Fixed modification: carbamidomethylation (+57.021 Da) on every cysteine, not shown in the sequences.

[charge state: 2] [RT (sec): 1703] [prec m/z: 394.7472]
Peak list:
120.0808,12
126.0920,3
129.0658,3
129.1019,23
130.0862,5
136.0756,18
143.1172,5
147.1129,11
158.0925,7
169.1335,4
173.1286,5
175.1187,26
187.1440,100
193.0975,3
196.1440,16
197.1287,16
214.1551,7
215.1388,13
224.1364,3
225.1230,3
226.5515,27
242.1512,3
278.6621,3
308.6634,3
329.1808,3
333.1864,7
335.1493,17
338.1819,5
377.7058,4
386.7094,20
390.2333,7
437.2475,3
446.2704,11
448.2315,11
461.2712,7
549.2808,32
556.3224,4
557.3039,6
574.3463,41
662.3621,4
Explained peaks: 147.1129 -> y(1) +K, 390.2333 -> y(4) +SGV, 461.2712 -> y(5) +A, 574.3463 -> y(6) +L, 215.1388 -> b(2) +TI, 129.1019 -> y(1)-H2O, 130.0862 -> y(1)-NH3, 197.1287 -> b(2)-H2O, 187.1440 -> a(2), 329.1808 -> internal LASG
Best match: TILASGVK (prob. 98%)
PTMs: none; Chemical formula: C35H65N9O11; Theoretical neutral mass: 787.4804 Da; Precursor error: -0.6 ppm; Share of listed intensity explained: 45%; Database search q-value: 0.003; From protein: Sugar ABC transporter substrate-binding protein (CBS1_03595, A0ABX5QR18); Position in protein: 73-80; Species: Fervidobacterium changbaicum; Precursor neutral mass: 787.480 Da; Order not fixed by the main ion series: T1-I2, S5-V7

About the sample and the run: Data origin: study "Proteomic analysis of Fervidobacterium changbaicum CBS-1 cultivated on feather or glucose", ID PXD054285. Taxon: Fervidobacterium changbaicum. Recorded for this sample: strain: CBS-1; genome: CP026721. The peptides result from digestion with trypsin. Acquisition instrument: Orbitrap Exploris 480.